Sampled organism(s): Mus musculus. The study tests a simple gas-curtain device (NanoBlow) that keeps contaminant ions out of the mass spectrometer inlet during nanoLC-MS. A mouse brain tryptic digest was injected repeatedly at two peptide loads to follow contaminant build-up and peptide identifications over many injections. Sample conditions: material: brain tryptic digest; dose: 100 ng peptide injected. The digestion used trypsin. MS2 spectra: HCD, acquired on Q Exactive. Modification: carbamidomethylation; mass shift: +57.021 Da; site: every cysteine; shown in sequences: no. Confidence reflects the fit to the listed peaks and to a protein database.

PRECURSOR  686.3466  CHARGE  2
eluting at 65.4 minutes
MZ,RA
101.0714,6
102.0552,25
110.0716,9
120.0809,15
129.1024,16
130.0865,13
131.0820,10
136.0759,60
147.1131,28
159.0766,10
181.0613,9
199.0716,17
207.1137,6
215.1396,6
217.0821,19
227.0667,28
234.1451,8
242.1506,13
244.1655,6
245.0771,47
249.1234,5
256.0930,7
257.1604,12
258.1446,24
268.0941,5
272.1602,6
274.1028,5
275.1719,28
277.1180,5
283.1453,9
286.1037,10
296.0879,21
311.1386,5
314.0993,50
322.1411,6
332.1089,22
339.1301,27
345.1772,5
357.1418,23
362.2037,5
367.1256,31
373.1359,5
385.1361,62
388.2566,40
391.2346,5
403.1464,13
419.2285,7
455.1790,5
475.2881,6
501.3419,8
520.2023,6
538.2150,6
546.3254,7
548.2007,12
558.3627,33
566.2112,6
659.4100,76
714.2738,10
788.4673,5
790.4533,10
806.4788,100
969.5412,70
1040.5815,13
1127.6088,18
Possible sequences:
1. EDSAYFTGILQK, 0.99
Modifications: none
Calculated mass: 1370.6718 Da
Precursor error: +5.0 ppm
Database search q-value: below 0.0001
Source protein: Reticulon-1 (Rtn1, Q8K0T0)
Taxon: Mus musculus
Neutral mass: 1370.679 Da
Peak annotations:
| m/z | ion |
|---|---|
| 101.07 | Q immonium |
| 102.06 | a(1) |
| 120.08 | F immonium |
| 129.10 | y(1)-H2O |
| 130.09 | y(1)-NH3 |
| 131.08 | SA-CO internal |
| 136.08 | Y immonium |
| 147.11 | y(1) |
| 159.08 | SA internal |
| 217.08 | a(2) |
| 227.07 | b(2)-H2O |
| 242.15 | LQ internal |
| 245.08 | b(2) |
| 249.12 | FT internal |
| 256.09 | DSA-H2O internal |
| 257.16 | y(2)-H2O |
| 258.14 | y(2)-NH3 |
| 272.16 | TGI internal |
| 274.10 | DSA internal |
| 275.17 | y(2) |
| 283.15 | YF-CO internal |
| 311.14 | YF internal |
| 314.10 | b(3)-H2O |
| 322.14 | SAY internal |
| 332.11 | b(3) |
| 385.14 | b(4)-H2O |
| 388.26 | y(3) |
| 403.15 | b(4) |
| 419.23 | FTGI internal |
| 501.34 | y(4) |
| 538.22 | a(5) |
| 548.20 | b(5)-H2O |
| 558.36 | y(5) |
| 566.21 | b(5) |
| 659.41 | y(6) |
| 788.47 | y(7)-H2O |
| 806.48 | y(7) |
| 969.54 | y(8) |
| 1040.58 | y(9) |
| 1127.61 | y(10) |